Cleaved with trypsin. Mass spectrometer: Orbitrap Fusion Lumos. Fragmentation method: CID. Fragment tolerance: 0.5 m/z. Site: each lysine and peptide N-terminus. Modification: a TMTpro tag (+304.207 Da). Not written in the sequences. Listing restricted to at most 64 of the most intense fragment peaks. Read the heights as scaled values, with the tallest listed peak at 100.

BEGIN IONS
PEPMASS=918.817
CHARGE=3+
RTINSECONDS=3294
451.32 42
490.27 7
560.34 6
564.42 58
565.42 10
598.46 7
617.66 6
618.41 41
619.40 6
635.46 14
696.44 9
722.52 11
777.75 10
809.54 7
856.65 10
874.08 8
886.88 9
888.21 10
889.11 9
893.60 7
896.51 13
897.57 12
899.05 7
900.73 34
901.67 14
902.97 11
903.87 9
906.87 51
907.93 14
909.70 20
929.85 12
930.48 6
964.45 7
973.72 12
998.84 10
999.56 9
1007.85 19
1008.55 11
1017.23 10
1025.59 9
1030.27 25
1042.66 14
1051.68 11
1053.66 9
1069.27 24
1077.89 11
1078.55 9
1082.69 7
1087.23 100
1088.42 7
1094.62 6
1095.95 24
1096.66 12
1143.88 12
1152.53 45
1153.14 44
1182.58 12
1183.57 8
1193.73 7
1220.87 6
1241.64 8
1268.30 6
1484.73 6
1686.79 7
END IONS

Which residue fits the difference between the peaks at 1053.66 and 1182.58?
Here the gap is 128.92, a match for glutamate (E) with its residue mass of 129.04.

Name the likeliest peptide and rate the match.
GQQPPQLENSTSSAESSSALK (99%)

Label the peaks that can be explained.
451.32 y1; 490.27 b2; 564.42 y2; 565.42 y2 M+1; 618.41 b3; 619.40 b3 M+1; 635.46 y3; 722.52 y4; 809.54 y5; 856.65 b14-H2O++; 896.51 y6; 899.05 y15-H2O++; 929.85 b15++; 964.45 b16-H2O++; 973.72 b16++; 1017.23 b17++; 1025.59 y7; 1051.68 b18-H2O++; 1053.66 b7; 1069.27 y18++; 1078.55 y8-H2O; 1087.23 b19-H2O++; 1095.95 b19++; 1096.66 y8; 1152.53 b20++; 1182.58 b8; 1484.73 b11